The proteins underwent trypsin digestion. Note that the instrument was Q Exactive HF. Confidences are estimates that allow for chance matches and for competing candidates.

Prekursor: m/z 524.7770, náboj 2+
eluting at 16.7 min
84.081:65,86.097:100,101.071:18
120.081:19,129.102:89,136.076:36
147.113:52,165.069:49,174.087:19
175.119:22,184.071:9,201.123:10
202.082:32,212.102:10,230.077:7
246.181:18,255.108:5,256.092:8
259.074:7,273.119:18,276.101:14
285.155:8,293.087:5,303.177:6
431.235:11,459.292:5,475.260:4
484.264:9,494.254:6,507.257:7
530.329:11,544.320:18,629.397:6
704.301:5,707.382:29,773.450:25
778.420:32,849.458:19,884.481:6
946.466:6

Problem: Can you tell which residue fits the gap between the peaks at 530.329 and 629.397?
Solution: The spacing comes out at 99.068. That corresponds to valine (V), residue mass 99.068.

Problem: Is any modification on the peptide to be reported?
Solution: Yes, the peptide has oxidation on M1.

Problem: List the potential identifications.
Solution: M[+15.9949]QGSVANVVK
Reliability: almost certain

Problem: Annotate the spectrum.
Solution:
| m/z | ion |
|---|---|
| 84.081 | immonium K-NH3 |
| 101.071 | immonium Q |
| 129.102 | y1-H2O |
| 147.113 | y1 |
| 212.102 | b2-CH4SO |
| 246.181 | y2 |
| 259.074 | b2-NH3 |
| 276.101 | b2 |
| 459.292 | y4 |
| 530.329 | y5 |
| 629.397 | y6 |
| 704.301 | b7 |
| 773.450 | y8 |
| 884.481 | y9-NH3 |

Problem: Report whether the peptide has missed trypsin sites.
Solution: No, none.